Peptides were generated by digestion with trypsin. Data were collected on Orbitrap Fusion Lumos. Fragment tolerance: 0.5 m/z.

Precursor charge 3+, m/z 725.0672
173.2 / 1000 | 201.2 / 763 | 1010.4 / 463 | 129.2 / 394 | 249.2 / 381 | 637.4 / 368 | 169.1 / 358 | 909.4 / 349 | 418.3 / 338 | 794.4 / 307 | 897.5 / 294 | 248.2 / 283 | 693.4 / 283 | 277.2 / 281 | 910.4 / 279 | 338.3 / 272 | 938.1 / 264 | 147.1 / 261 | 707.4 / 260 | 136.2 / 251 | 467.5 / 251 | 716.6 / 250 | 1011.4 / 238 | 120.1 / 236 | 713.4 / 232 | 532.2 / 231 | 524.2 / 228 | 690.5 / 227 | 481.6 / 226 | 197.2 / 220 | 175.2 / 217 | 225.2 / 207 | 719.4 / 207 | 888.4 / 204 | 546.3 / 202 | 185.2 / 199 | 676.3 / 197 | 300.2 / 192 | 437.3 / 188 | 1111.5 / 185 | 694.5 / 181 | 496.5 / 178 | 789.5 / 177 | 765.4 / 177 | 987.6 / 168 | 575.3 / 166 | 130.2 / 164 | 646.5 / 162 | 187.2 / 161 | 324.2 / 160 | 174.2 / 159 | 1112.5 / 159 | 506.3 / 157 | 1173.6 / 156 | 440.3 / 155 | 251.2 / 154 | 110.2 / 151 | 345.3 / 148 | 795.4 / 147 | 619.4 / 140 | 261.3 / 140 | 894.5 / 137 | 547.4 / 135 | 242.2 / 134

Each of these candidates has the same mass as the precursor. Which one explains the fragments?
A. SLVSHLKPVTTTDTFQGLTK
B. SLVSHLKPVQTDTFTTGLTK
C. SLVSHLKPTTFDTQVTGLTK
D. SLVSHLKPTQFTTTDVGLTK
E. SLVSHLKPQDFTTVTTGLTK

Selected: A, SLVSHLKPVTTTDTFQGLTK. Matches among the b and y ions: 17 for A, 9 for B, 9 for C, 10 for D and 9 for E.

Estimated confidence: 99%
Fragment assignments:
immonium H: 110.2
immonium F: 120.1
y1-H2O: 129.2
y1: 147.1
a2: 173.2
b2: 201.2
y2: 248.2
b3: 300.2
y4: 418.3
b9(2+): 481.6
b5-H2O: 506.3
b5: 524.2
b10(2+): 532.2
y5: 546.3
b6-H2O: 619.4
b6: 637.4
b13(2+): 690.5
y6: 693.4
parent-H2O(3+): 719.4
b7: 765.4
y7: 794.4
y7 isotope: 795.4
y8: 909.4
y9: 1010.4
y9 isotope: 1011.4
y10: 1111.5
y10 isotope: 1112.5